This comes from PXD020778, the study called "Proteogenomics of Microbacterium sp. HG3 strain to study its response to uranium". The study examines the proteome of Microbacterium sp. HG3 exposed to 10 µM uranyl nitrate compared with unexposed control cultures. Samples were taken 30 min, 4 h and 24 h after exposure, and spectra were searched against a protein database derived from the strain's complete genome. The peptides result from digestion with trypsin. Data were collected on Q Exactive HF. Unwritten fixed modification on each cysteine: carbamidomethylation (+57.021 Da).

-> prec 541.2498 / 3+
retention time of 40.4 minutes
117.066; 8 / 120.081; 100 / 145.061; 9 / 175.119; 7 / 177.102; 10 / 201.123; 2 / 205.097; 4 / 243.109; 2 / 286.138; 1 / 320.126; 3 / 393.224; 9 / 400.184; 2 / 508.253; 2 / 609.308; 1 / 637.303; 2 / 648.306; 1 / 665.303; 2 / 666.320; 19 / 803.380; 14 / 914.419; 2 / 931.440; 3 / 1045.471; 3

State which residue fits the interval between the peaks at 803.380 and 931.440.
The step is 128.060; glutamine (Q) has residue mass 128.059 and matches it.

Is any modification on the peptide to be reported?
Nope.

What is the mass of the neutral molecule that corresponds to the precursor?
Taking the proton mass 1.00728 off the m/z and then multiplying by 3 gives 1620.728 Da.

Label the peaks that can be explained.
y1 (175.119), y3 (393.224), y4 (508.253), y6 (666.320), y7 (803.380), y8 (931.440), y9 (1045.471), y11^2 (637.303), b2 (145.061), y6-H2O (648.306), y8-NH3 (914.419), a2 (117.066), internal GF-CO (177.102), internal GF (205.097), internal NQ (243.109), internal GDL (286.138), internal FGD (320.126), internal GDLN (400.184), imm(F) (120.081)

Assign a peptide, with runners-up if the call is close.
SGFGDLNQHGTDAFR (0.99)